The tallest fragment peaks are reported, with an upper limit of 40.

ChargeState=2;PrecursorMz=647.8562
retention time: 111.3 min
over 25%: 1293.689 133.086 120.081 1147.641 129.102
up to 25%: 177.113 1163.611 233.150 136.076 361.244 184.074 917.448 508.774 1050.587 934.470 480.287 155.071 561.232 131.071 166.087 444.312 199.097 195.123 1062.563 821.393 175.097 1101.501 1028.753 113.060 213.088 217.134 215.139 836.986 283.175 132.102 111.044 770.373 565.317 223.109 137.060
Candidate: FPDNSFLLKTL (0.99)
Calculated mass: 1293.6969 Da; Mass error: +0.7 ppm; Backbone bonds with an ion: 7 of 10; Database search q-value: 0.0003; Species: Homo sapiens; Precursor neutral mass: 1293.698 Da
Annotation:
- immonium F, 120.081
- y10, 1147.641
- b10, 1163.611
- y2, 233.150
- y3, 361.244
- b8-NH3, 917.448
- y9, 1050.587
- b8, 934.470
- b5, 561.232
- b9, 1062.563
- b7, 821.393
- a2, 217.134
- y2-H2O, 215.139
- y1, 132.102
- y10-H2O 2+, 565.317

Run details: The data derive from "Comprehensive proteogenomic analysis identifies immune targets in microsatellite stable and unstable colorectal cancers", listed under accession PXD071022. This one is from Homo sapiens. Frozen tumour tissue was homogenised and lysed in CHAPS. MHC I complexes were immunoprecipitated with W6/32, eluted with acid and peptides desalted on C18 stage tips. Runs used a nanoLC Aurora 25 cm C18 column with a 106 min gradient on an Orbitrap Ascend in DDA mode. Sample conditions: material: primary tumor tissue (large intestine); clinical group: colorectal adenocarcinoma; extract: HLA class I peptides (W6/32 immunoprecipitation). The peptides were analyzed without enzymatic digestion. Measured on Orbitrap Ascend.